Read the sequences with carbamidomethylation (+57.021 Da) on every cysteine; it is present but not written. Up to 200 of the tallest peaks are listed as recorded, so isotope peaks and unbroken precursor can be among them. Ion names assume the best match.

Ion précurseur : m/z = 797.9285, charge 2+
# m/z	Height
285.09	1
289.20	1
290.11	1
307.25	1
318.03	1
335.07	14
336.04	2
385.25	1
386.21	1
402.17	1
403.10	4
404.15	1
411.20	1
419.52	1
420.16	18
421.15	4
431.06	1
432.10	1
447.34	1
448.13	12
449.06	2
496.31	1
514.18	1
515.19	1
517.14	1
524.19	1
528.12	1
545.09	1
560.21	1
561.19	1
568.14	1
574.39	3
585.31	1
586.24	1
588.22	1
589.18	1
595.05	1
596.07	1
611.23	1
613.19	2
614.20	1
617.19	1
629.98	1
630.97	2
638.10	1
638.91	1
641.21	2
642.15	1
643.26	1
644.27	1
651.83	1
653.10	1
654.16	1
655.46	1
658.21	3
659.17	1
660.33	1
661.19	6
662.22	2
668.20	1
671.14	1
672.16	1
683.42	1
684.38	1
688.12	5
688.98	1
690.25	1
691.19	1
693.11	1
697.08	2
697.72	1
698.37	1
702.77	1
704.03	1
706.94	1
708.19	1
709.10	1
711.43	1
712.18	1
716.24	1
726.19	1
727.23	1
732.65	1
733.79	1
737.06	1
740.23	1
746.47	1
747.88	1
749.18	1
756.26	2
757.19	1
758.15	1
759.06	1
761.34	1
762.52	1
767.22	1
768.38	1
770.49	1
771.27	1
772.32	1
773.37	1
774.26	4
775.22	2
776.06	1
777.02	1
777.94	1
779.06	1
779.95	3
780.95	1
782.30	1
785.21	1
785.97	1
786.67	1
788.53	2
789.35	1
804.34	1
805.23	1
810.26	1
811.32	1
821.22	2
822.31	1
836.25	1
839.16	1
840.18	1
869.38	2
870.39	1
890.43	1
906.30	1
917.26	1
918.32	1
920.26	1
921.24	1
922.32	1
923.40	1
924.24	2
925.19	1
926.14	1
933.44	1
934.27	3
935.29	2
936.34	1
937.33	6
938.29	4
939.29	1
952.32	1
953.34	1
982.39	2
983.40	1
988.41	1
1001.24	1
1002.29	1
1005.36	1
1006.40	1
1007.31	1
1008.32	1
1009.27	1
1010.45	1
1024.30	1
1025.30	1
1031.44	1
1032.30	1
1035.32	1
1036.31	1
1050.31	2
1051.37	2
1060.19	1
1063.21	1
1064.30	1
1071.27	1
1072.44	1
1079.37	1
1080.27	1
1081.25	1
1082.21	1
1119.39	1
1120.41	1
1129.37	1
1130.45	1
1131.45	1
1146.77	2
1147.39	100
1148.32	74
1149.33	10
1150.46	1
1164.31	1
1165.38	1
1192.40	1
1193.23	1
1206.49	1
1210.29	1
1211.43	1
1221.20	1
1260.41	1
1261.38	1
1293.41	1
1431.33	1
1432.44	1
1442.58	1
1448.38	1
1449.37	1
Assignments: 1147.39 is y10 | 1148.32 is y10 isotope | 420.16 is a4 | 335.07 is b3 | 448.13 is b4 | 937.33 is y8 | 661.19 is y6 | 688.12 is y12++ | 938.29 is y8 isotope | 774.26 is y7 | 934.27 is b8 | 658.21 is b6 | 574.39 is y10++ | 449.06 is b4 isotope | 630.97 is y11++ | 1050.31 is y9 | 935.29 is b8 isotope | 662.22 is y6 isotope | 1051.37 is y9 isotope | 775.22 is y7 isotope | 659.17 is b6 isotope
Suggested sequence: YGNIPIYITENGIK
Conf.: confident
Modifications: none; Molecular formula: C74H115N17O22; Calculated monoisotopic mass: 1593.8403 Da; Error: +1.4 ppm; Intensity explained: 65%; Neutral mass: 1593.842 Da

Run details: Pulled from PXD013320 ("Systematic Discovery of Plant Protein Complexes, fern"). The biological material was derived from Ceratopteris richardii. Peptides were generated by digestion with trypsin. Instrument of acquisition: Orbitrap Fusion. The fragment scans are low resolution (about ±0.5 m/z).